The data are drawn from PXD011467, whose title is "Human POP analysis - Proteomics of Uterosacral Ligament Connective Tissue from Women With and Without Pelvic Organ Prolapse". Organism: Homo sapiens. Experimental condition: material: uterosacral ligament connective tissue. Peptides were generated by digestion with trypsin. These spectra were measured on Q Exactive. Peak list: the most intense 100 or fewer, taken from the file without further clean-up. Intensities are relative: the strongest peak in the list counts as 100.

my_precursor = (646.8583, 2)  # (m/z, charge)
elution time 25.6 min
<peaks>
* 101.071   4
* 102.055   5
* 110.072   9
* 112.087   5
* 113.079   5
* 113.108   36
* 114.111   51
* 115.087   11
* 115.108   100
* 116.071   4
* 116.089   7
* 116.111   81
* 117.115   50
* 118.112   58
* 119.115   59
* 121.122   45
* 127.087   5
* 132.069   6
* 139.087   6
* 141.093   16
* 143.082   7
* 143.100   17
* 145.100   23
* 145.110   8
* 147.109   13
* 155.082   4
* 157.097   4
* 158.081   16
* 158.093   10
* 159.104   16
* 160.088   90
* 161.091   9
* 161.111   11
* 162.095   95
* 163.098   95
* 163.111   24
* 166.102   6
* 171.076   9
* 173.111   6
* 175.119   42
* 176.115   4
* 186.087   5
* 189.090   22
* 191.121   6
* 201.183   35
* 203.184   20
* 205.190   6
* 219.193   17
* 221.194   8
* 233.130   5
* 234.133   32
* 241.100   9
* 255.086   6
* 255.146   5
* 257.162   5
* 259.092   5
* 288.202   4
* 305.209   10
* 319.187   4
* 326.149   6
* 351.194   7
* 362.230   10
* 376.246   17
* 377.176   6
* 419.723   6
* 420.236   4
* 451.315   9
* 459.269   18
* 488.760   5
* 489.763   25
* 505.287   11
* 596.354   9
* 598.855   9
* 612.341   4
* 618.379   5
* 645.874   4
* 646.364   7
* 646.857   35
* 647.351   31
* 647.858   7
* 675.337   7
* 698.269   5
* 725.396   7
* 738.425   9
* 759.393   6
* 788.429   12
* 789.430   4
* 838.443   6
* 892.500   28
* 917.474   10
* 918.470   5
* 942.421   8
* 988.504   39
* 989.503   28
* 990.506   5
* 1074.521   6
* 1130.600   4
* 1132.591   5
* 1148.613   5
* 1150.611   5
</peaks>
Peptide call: (+304.21)-AELSEGQVR
How sure: fairly confident, 90%
Mods: an iTRAQ 8-plex tag on the N-terminus | Elemental formula: C47[13C]7H93N16[15N]O19 | Precursor error: -1.4 ppm | Explained intensity: 39% | Bond coverage: 5 of 8 | Observed mass: 1291.702 Da | Residues the ladder does not order: S4-E5, G6-V8
Peak annotations: 175.119 -> y1+, 459.269 -> y4+, 675.337 -> y6+, 788.429 -> y7+, 917.474 -> y8+, 376.246 -> b1+, 505.287 -> b2+, 618.379 -> b3+, 158.093 -> y1-NH3+, 257.162 -> y2-NH3+, 646.857 -> prec++, 101.071 -> immonium Q, 102.055 -> immonium E, 112.087 -> immonium R-NH3, 113.108 -> reporter ion, 114.111 -> reporter ion, 115.108 -> reporter ion, 116.111 -> reporter ion, 117.115 -> reporter ion, 118.112 -> reporter ion, 119.115 -> reporter ion, 121.122 -> reporter ion, 789.430 -> y7+ M+1, 918.470 -> y8+ M+1